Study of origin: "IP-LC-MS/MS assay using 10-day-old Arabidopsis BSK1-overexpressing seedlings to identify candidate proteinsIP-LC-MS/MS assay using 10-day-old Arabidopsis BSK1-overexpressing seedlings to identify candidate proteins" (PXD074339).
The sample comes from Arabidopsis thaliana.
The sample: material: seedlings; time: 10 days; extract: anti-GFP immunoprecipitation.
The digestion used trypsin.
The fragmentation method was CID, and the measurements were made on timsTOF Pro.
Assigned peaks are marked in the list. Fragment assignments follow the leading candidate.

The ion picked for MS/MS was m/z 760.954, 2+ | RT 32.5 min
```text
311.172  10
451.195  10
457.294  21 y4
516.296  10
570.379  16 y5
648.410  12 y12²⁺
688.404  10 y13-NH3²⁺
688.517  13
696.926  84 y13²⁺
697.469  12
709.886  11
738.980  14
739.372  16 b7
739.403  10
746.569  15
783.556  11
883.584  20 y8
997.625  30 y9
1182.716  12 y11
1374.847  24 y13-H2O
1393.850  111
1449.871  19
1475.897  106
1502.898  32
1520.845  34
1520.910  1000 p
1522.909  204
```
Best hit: (cam)-APLGQNTVLLRGPK
Assignment confidence: 40%
Not ruled out: none in contention